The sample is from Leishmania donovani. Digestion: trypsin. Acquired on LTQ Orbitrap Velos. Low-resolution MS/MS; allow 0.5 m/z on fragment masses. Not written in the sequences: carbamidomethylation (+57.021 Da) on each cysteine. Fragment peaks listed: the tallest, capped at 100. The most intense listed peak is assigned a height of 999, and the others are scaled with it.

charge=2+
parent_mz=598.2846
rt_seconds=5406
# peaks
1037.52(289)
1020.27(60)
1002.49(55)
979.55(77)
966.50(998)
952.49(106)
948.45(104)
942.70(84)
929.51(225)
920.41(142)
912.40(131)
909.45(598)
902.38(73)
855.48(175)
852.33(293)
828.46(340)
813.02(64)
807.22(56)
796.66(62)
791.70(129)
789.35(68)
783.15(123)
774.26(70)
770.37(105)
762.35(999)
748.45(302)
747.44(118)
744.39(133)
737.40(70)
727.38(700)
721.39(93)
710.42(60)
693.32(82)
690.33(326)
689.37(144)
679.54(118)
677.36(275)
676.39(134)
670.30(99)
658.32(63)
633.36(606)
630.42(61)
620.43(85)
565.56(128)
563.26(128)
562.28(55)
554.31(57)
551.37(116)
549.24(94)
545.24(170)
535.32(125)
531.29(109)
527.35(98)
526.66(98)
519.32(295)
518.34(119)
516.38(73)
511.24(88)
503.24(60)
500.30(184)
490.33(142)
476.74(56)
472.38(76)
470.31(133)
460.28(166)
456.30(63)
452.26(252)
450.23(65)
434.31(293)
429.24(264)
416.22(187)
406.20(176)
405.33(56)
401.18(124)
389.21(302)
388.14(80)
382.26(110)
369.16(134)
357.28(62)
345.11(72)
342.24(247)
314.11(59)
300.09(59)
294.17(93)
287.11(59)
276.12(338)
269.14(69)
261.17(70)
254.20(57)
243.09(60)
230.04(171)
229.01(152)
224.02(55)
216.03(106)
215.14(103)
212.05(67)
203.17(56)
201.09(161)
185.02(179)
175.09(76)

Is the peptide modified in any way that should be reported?
No.

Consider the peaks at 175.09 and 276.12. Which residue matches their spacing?
Measured gap 101.03 versus residue mass 101.05: a match to threonine (T).

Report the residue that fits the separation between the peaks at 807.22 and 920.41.
The residue mass of leucine or isoleucine (L/I) is 113.08, which matches the gap of 113.19.

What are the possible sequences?
SAAGFEDELTR 99%

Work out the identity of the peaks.
175.09 y1; 212.05 b3-H2O; 230.04 b3; 269.14 b4-H2O; 276.12 y2; 287.11 b4; 389.21 y3; 416.22 b5-H2O; 434.31 b5; 500.30 y4-H2O; 518.34 y4; 519.32 y9++; 535.32 a6; 545.24 b6-H2O; 563.26 b6; 633.36 y5; 744.39 y6-H2O; 762.35 y6; 789.35 b8-H2O; 807.22 b8; 902.38 b9-H2O; 909.45 y7; 920.41 b9; 948.45 y8-H2O; 966.50 y8; 1037.52 y9

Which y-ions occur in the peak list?
y1, y2, y3, y4, y5, y6, y7, y8 and y9.

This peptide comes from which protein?
Uncharacterized protein (CGC21_3585, A0A3Q8IDU4), residues 646 to 656; number of other genes with the same peptide: 1.

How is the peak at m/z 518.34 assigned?
Peak m/z 518.34 -> y4: the last 4 residues (ELTR), charge 1+.